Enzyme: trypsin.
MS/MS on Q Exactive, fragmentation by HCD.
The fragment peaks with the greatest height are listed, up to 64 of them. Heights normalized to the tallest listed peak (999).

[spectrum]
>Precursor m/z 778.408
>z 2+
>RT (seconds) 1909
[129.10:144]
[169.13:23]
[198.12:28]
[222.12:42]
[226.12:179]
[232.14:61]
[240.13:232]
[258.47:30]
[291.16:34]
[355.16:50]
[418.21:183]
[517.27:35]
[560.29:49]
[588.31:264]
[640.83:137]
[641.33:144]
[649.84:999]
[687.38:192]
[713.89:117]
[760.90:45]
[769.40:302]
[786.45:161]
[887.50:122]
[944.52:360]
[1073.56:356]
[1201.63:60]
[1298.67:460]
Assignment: EKPQEGTVVAVGEGR, 99%
Modified residues: none; Theoretical neutral mass: 1554.8002 Da; Intensity explained: 92%; Backbone bonds with an ion: 12 of 14; Order taken from the database: G12-E13, G14-R15
Assignments: {"y2": 232.14, "y4": 418.21, "y5": 517.27, "y6": 588.31, "y7": 687.38, "y8": 786.45, "y9": 887.50, "y10": 944.52, "y11": 1073.56, "y12": 1201.63, "y13": 1298.67, "y13++": 649.84, "y14++": 713.89, "y13-H2O++": 640.83, "y13-NH3++": 641.33, "b2-H2O": 240.13, "parent-H2O++": 769.40, "int. PQ-CO": 198.12, "int. PQ": 226.12, "int. PQE": 355.16}